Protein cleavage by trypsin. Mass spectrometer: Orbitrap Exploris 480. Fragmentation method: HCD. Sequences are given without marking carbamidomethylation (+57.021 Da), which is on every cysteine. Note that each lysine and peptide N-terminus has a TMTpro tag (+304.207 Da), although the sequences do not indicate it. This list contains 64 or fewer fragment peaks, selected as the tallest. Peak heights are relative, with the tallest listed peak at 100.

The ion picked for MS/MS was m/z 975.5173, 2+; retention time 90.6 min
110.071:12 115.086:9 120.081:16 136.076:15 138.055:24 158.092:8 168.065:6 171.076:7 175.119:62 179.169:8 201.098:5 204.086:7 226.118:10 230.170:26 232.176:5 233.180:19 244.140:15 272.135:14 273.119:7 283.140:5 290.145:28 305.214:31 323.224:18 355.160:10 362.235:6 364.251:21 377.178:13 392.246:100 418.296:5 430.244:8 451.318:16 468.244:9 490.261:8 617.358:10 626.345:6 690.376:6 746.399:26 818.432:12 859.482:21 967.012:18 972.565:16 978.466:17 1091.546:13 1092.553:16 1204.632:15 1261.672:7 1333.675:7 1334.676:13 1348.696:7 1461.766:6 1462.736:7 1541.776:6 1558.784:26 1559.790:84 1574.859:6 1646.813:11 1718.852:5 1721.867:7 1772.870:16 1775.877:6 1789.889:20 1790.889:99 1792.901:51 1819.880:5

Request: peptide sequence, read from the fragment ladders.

At charge 2+, a precursor m/z of 975.5173 gives a neutral mass of 1949.020 Da.

Beginning at water plus a proton (19.018), read the y ions from the C-terminus:
y1 175.119: +156.101 = R
y2 290.145: +115.026 = D
y3 377.178: +87.033 = S
y4 490.261: +113.083 = L/I
y6 690.376: +200.115 = a gap consistent with L/I + S, or T + V
y(n) 818.432: +128.056 = a gap consistent with Q, or A + G
y(n) 978.466: +160.034 = C(+57.02)
y(n) 1091.546: +113.080 = L/I
y(n) 1204.632: +113.086 = L/I
y(n) 1333.675: +129.043 = E
y(n) 1558.784: +225.109 = a gap consistent with P + Q
Final y -> MH+: 391.24 = S with the terminal +304.21

b series, read from the N-terminus, beginning at a proton (1.007):
b1 392.246: +391.239 = S with the terminal +304.21
b3 617.358: +225.112 = a gap consistent with P + Q
b4 746.399: +129.041 = E
b5 859.482: +113.083 = L/I
b6 972.565: +113.083 = L/I

That gives S[225.112 Da]ELLC[128.056 Da][200.115 Da]LSDR; these steps do not settle the rest. Leu and Ile weigh the same, so both are written L.

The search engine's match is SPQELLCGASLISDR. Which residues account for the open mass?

225.112 Da is PQ, whose residues add up to 225.111.
128.056 Da is GA, whose residues add up to 128.059.
200.115 Da is SL, whose residues add up to 200.116.
The whole peptide comes to 1949.021 Da, against 1949.020 measured.

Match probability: 99%
What each peak is:
m/z 175.119: y_1
m/z 290.145: y_2
m/z 377.178: y_3
m/z 490.261: y_4
m/z 690.376: y_6
m/z 818.432: y_8
m/z 978.466: y_9
m/z 1091.546: y_10
m/z 1204.632: y_11
m/z 1333.675: y_12
m/z 1558.784: y_14
m/z 392.246: b_1
m/z 617.358: b_3
m/z 746.399: b_4
m/z 859.482: b_5
m/z 972.565: b_6
m/z 158.092: y_1-NH3
m/z 272.135: y_2-H2O
m/z 273.119: y_2-NH3
m/z 364.251: a_1
m/z 226.118: int PQ
m/z 355.160: int PQE
m/z 468.244: int PQEL
m/z 305.214: whole tag
m/z 1092.553: y_10+i